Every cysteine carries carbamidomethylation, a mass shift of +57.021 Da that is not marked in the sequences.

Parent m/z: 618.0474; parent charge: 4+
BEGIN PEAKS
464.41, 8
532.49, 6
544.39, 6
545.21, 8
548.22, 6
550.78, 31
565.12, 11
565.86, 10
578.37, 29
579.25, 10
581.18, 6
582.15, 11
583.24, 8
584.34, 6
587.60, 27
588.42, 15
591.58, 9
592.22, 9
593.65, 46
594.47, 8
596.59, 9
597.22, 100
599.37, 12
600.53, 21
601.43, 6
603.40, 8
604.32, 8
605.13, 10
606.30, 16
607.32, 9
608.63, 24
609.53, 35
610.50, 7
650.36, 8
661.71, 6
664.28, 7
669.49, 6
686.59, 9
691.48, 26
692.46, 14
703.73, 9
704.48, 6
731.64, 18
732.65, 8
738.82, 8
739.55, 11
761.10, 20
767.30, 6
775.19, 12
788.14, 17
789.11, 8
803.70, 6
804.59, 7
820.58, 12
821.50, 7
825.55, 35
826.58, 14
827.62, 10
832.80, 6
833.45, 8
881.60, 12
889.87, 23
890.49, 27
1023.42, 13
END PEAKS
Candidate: LYDRDNSHYIENEELNGFLK
Certainty: 0.99
Formula: C109H161N29O37; Calculated monoisotopic mass: 2468.1608 Da; Explained intensity: 41%; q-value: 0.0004; Precursor neutral mass: 2468.160 Da; Order not fixed by the main ion series: L1-R4, D5-I10, G17-K20
Assignments: 464.41 y4, 578.37 y5, 691.48 y6, 820.58 y7, 532.49 y9^2+, 597.22 y10^2+, 548.22 b4, 761.10 b12^2+, 825.55 b13^2+, 550.78 b13^3+, 889.87 b14^2+, 593.65 b14^3+, 579.25 y5 isotope, 692.46 y6 isotope, 821.50 y7 isotope

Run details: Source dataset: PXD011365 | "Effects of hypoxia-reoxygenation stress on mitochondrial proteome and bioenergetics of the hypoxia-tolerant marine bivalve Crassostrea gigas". The sample analysed here came from Magallana gigas. Conditions of this sample: material: gill mitochondria; extract: phosphoprotein-enriched mitochondrial proteins. The protease here was trypsin. Fragment masses are of low resolution, good to about 0.5 m/z.